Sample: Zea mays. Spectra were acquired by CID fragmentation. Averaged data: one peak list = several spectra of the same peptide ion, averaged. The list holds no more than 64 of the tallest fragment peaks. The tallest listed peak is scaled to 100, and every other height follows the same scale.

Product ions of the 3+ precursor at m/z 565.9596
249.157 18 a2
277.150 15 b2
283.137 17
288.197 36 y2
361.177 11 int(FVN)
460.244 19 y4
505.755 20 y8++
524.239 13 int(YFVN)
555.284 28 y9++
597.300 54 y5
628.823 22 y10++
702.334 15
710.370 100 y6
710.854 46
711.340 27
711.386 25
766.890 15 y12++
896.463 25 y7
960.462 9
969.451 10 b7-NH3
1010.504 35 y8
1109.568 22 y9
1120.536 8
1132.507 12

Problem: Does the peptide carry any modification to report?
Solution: No modification to report.

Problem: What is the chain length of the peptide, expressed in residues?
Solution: 13 amino acid residues.

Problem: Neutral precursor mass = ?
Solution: M = (m/z − 1.00728) × 3 = 1694.857 Da.

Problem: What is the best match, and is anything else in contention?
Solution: YLYFVNWLHGDIR 0.99

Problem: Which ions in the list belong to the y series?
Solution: y2, y4, y5, y6, y7, y8, y9, y10 and y12.

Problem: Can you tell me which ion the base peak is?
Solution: That peak, m/z 710.370, is y6: the last 6 residues (LHGDIR), charge 1+.

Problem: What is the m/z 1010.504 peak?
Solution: Assignment for m/z 1010.504: y8, i.e. the last 8 residues (NWLHGDIR), charge 1+.

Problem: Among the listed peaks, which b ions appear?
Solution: b2.